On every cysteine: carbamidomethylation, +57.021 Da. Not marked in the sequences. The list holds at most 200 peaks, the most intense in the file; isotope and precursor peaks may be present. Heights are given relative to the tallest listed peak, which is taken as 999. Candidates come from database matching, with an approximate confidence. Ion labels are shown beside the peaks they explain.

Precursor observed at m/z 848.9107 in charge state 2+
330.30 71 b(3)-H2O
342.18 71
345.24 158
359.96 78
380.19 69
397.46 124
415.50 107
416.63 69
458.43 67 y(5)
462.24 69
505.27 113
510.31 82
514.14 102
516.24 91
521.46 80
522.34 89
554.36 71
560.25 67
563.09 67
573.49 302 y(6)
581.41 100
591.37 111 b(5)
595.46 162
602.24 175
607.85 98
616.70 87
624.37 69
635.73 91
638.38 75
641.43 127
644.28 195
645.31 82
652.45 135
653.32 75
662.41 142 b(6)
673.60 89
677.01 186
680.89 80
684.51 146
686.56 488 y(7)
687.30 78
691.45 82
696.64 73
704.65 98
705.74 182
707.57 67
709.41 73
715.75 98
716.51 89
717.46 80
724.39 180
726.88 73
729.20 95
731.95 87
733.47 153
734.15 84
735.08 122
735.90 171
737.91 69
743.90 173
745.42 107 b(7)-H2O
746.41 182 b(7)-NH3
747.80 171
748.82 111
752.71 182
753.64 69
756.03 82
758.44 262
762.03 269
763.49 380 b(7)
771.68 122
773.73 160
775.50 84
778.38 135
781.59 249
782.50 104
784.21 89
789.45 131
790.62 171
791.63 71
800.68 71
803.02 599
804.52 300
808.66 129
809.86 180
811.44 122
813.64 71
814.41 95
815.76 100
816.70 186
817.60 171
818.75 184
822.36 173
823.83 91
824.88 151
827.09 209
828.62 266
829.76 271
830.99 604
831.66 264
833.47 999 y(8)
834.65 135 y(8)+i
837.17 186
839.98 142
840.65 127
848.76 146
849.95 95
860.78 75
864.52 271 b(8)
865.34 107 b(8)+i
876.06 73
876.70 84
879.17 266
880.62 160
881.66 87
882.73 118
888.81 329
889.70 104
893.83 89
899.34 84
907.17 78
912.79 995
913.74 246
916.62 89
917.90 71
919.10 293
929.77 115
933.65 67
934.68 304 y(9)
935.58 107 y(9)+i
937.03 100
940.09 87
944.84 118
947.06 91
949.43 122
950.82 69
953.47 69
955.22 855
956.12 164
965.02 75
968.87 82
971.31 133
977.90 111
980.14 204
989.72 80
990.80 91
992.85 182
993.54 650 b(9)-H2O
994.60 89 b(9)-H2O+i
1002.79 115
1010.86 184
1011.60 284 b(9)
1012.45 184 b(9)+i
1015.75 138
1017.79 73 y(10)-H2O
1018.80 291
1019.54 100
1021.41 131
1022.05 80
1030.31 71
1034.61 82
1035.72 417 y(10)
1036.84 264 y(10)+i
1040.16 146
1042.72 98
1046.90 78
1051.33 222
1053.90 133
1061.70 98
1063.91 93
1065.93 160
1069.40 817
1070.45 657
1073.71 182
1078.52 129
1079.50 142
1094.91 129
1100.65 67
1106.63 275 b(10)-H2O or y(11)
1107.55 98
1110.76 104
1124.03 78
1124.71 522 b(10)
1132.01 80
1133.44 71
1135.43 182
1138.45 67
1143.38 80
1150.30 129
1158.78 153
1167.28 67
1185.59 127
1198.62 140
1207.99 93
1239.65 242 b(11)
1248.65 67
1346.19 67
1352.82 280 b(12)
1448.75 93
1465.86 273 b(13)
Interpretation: EAM(ox)ENATTFLDLLGGV 99%
PTMs: oxidation on M3; Chemical formula: C73H117N17O27S; Monoisotopic mass: 1695.8026 Da; Matched intensity: 23%; Bond coverage: 9 of 15; Taxon: Trypanosoma brucei; Measured neutral mass: 1695.807 Da

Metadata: The sample comes from Trypanosoma brucei brucei TREU927. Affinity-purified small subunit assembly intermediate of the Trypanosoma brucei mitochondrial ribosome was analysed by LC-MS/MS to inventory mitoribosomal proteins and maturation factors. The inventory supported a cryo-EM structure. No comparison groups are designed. Enzyme used for proteolysis: trypsin. Spectra were acquired on LTQ Orbitrap Elite. The fragment scans are low resolution (about ±0.5 m/z).